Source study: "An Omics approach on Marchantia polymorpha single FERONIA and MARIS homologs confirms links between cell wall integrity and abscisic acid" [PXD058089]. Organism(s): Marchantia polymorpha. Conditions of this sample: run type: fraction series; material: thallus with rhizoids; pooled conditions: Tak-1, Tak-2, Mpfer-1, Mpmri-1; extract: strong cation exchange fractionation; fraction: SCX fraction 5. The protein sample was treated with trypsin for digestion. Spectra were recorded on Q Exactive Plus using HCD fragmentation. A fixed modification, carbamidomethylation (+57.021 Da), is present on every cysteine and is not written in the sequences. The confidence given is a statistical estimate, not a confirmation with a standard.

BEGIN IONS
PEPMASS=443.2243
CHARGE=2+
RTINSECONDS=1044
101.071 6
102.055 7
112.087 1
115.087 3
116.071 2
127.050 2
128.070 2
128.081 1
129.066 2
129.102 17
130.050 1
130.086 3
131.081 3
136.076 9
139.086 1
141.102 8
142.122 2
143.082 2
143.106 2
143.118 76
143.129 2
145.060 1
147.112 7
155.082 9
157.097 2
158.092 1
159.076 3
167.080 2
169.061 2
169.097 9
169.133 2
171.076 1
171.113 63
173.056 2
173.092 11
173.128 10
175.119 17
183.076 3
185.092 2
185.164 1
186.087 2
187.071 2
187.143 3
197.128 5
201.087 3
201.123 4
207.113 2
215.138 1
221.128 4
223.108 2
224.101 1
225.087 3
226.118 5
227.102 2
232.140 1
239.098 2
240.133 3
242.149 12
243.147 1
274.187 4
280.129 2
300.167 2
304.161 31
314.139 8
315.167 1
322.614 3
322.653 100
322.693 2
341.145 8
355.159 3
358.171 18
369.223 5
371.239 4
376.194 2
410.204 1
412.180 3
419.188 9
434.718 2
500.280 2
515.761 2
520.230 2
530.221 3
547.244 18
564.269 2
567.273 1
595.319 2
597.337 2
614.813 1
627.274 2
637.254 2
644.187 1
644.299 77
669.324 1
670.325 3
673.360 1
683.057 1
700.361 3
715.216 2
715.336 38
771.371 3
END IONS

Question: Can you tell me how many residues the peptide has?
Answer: Residues: 8.

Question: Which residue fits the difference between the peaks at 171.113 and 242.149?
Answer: Subtraction gives 71.036, which matches the residue mass of alanine (A) (71.037).

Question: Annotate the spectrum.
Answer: 175.119 [y1], 304.161 [y2], 419.188 [y3], 547.244 [y4], 644.299 [y5], 322.653 [y5^2+], 715.336 [y6], 358.171 [y6^2+], 171.113 [b2], 242.149 [b3], 158.092 [y1-17], 530.221 [y4-17], 627.274 [y5-17], 314.139 [y5-17^2+], 143.118 [a2], 141.102 [internal-AP-28], 169.097 [internal-AP], 226.118 [internal-PQ], 341.145 [internal-PQD], 412.180 [internal-APQD], 101.071 [Q immonium], 102.055 [E immonium], 112.087 [R-17 immonium]

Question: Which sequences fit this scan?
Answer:
1. GIAPQDER	secure, 99%

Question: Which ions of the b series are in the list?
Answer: b2 and b3.